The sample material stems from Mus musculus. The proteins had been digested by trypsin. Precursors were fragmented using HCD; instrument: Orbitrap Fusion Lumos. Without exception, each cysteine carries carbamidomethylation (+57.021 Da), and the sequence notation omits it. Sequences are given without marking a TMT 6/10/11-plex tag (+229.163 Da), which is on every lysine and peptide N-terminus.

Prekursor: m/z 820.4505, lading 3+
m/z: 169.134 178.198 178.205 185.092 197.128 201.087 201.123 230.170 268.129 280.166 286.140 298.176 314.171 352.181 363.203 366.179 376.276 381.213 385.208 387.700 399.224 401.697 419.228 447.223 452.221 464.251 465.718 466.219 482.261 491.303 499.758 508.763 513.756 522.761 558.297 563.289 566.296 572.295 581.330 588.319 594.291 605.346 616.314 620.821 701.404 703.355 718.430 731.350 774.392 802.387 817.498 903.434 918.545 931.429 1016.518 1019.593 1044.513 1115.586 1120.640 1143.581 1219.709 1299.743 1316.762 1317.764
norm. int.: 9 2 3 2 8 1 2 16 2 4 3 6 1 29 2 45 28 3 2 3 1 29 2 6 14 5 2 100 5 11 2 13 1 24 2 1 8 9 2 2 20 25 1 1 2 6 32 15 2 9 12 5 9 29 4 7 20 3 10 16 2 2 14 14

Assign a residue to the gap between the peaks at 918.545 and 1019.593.
gap=101.048; residue=threonine (T); residue mass=101.048

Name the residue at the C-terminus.
Lysine, K.

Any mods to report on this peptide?
Negative.

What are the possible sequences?
GCFHAEIVPVTTTVLNDK 0.99

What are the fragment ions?
376.276 (y1), 491.303 (y2), 605.346 (y3), 718.430 (y4), 817.498 (y5), 918.545 (y6), 1019.593 (y7), 1120.640 (y8), 1219.709 (y9), 1316.762 (y10), 447.223 (b2), 594.291 (b3), 731.350 (b4), 366.179 (b4^2+), 802.387 (b5), 401.697 (b5^2+), 931.429 (b6), 466.219 (b6^2+), 1044.513 (b7), 522.761 (b7^2+), 1143.581 (b8), 572.295 (b8^2+), 620.821 (b9^2+), 588.319 (y3-NH3), 701.404 (y4-NH3), 1299.743 (y10-NH3), 513.756 (b7-H2O^2+), 563.289 (b8-H2O^2+), 419.228 (a2), 566.296 (a3), 703.355 (a4), 774.392 (a5), 903.434 (a6), 1016.518 (a7), 1115.586 (a8), 169.134 (internal-VP-CO), 197.128 (internal-VP), 201.087 (internal-AE), 201.123 (internal-VT), 280.166 (internal-PVT-H2O), 298.176 (internal-PVT), 314.171 (internal-AEI), 399.224 (internal-PVTT), 230.170 (tag ion), 1317.764 (y10 13C)